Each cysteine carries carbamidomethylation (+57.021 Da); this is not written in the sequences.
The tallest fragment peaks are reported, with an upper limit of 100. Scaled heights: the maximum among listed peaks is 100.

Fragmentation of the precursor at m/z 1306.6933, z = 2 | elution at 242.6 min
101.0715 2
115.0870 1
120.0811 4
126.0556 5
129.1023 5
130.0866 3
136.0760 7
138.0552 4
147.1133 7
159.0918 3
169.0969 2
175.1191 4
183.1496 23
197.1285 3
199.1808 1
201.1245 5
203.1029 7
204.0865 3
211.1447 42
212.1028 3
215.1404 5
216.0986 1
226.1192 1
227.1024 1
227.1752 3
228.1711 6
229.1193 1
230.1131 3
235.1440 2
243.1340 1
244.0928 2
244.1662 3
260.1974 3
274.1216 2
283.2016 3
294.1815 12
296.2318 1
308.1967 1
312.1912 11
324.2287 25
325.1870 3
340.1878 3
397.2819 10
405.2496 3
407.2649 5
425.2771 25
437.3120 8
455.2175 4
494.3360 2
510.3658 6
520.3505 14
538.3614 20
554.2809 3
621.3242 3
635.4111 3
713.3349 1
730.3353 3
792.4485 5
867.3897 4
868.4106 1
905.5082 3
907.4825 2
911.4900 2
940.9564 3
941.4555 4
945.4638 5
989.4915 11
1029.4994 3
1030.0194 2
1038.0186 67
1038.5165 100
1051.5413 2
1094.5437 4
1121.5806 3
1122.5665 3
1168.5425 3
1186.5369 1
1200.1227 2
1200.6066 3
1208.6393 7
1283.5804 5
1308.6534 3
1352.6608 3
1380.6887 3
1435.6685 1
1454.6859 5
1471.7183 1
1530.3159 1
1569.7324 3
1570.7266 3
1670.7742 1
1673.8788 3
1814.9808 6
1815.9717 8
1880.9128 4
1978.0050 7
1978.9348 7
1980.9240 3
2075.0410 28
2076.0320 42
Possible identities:
1. LTPLLPPPLTDMDSTLDSSTGSLLK, probability 99%
Monoisotopic mass: 2611.3666 Da; Precursor mass error: +2.1 ppm; Bonds covered: 14 of 24; Protein's organism: Homo sapiens; Precursor neutral mass: 2611.372 Da; Residues the ladder does not order: L1-T2, P8-L9, M12-D13, S14-L16, S18-L23
Peak annotations: y20 2+ isotope = 1038.5165, y20 2+ = 1038.0186, y20 isotope = 2076.0320, y20 = 2075.0410, PLL internal = 324.2287, b4 = 425.2771, b5 = 538.3614, b5-H2O = 520.3505, b3-H2O = 294.1815, b3 = 312.1912, y19 2+ = 989.4915, a4 = 397.2819, y12 = 1208.6393, y19 = 1978.0050, y1 = 147.1133, a5 = 510.3658, b2 = 215.1404, b4-H2O = 407.2649, y8 = 792.4485, y1-H2O = 129.1023, y14 = 1454.6859, y18 = 1880.9128, y18 2+ isotope = 941.4555, y21 2+ = 1094.5437, y15 isotope = 1570.7266, y20-NH3 2+ = 1029.4994, b6 = 635.4111, y15 = 1569.7324, y2 = 260.1974, y18 2+ = 940.9564, LPPP internal = 405.2496, b2-H2O = 197.1285, y1-NH3 = 130.0866, PPPLTD internal = 621.3242, y9 = 907.4825, y16 = 1670.7742, LPP internal = 308.1967

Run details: Organism: Homo sapiens. Sample details: material: cells; extract: HLA class I bound peptides (immunoprecipitation); fraction: SCX fraction 1. The experiment used HCD for fragmentation.